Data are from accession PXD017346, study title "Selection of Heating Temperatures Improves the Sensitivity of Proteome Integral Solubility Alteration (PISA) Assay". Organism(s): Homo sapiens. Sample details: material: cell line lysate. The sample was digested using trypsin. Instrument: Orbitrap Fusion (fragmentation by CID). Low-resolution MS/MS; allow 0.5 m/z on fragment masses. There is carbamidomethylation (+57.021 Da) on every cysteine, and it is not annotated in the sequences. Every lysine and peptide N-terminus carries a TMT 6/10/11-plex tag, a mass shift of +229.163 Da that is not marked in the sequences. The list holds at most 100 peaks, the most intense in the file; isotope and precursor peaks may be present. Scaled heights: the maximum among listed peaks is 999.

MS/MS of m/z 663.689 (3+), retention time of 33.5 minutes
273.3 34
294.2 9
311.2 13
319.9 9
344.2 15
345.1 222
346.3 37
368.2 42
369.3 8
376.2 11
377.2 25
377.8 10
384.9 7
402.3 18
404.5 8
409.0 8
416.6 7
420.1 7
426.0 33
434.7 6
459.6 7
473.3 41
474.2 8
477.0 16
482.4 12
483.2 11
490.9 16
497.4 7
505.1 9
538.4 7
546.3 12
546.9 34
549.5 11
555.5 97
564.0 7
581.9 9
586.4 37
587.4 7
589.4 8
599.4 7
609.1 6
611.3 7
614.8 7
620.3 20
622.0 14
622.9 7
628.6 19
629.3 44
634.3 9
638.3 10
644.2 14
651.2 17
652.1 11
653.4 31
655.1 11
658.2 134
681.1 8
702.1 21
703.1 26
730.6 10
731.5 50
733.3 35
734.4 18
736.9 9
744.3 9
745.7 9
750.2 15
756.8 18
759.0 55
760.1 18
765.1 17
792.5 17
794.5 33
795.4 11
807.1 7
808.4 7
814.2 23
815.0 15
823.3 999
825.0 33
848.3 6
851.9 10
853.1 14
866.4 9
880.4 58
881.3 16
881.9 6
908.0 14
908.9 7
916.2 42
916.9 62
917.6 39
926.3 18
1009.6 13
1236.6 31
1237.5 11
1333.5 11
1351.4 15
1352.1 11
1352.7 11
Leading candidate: DHRDNLEFFLAGIGR (0.99)
Mods: only the fixed ones | Molecular formula: C86[13C]4H138N25[15N]O25 | Matched intensity: 54% | Bond coverage: 6 of 14 | Source protein: Fatty acid synthase (FASN, P49327) | Precursor neutral mass: 1988.045 Da
Assignments:
  823.3 y14 2+ or b12 2+
  345.1 y3 or b1
  555.5 b7 2+
  880.4 y8
  759.0 b10 2+
  473.3 y5
  586.4 y6
  733.3 y7
  794.5 b11 2+
  1236.6 y11
  377.2 b4 2+
  734.4 y7 M+1
  881.3 y8 M+1
  1237.5 y11 M+1
  474.2 y5 M+1
  587.4 y6 M+1